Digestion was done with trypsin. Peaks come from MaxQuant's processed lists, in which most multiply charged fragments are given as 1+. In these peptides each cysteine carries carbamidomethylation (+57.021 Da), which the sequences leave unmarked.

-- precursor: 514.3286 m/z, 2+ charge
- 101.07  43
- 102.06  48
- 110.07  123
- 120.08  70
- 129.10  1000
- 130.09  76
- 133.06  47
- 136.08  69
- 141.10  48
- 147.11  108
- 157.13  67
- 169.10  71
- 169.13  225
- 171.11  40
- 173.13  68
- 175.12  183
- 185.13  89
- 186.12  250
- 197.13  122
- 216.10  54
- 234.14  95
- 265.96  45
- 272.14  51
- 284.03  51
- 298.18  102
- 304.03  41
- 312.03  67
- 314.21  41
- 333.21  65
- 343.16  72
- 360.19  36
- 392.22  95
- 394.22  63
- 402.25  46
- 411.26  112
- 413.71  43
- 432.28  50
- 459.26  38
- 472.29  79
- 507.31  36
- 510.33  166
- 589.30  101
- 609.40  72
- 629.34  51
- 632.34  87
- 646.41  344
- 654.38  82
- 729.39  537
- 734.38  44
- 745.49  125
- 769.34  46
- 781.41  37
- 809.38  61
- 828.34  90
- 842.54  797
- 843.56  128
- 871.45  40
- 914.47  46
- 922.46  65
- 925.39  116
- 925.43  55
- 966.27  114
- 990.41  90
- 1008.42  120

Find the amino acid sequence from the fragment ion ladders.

The precursor appears at m/z 514.3286 with charge 2+; its neutral mass is 1026.643 Da.

y ions, from the C-terminus, starting at water plus a proton (19.018):
y1 147.11: +128.09 = K
y2 234.14: +87.03 = S
y3 333.21: +99.07 = V
y4 432.28: +99.07 = V
y6 646.41: +214.13 = maybe L/I + T; order not shown
y7 745.49: +99.08 = V
y8 842.54: +97.05 = P
Mass difference, last y ion to MH+: 185.11 = maybe G + K; order not shown

What the steps support is <185.11>PV<214.13>VVSK; they leave the rest open.

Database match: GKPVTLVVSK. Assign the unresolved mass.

185.11: GK, 185.116 by calculation
214.13: TL, 214.132 by calculation
Peptide mass: 1026.644 Da (calculated).

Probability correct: 99%
Assigned peaks: 129.10 y1-H2O | 130.09 y1-NH3 | 147.11 y1 | 169.10 b2-NH3 | 186.12 b2 | 234.14 y2 | 298.18 PVT internal | 314.21 VTL internal | 333.21 y3 | 411.26 PVTL internal | 432.28 y4 | 510.33 PVTLV internal | 609.40 PVTLVV internal | 646.41 y6 | 745.49 y7 | 842.54 y8